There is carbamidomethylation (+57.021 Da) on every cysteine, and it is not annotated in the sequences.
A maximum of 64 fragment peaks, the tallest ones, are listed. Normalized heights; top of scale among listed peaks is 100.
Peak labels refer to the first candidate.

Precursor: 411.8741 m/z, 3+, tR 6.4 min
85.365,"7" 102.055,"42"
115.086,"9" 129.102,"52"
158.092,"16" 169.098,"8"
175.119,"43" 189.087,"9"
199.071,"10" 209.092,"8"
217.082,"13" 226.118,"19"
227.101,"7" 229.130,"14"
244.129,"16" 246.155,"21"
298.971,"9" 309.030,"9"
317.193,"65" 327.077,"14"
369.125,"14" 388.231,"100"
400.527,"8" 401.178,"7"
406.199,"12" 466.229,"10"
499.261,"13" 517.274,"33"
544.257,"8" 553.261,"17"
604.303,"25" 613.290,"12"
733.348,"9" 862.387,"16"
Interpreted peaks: y(1) +R (175.119), y(2) +A (246.155), y(3) +A (317.193), y(4) +A (388.231), y(5) +E (517.274), y(6) +S (604.303), y(7) +E (733.348), y(8) +E (862.387), y(10)(2+) +DK (553.261), b(2) +KD (244.129), y(1)-NH3 (158.092), y(2)-NH3 (229.130), y(5)-H2O (499.261), y(10)-H2O(2+) (544.257), b(2)-H2O (226.118), b(2)-NH3 (227.101), precursor-NH3(3+) (406.199), ES-CO internal (189.087), ES-H2O internal (199.071), ES internal (217.082), imm. E (102.055)
Interpretation: KDKEESEAAAR (prob. 99%)
Theoretical neutral mass: 1232.5997 Da
Mass error: +0.6 ppm

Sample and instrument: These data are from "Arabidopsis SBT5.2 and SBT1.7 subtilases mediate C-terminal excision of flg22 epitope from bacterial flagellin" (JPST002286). Recorded for this sample: organism: Arabidopsis thaliana; strain: Columbia; material: native 2D gel piece of submerged culture medium; genotype: wild type; medium: B5 liquid medium with 1% sucrose; extract: in-gel Lys-C/trypsin digest; in-gel activity: highest active spot. Cleaved with trypsin. Instrument used: Q Exactive. Fragmentation used: HCD.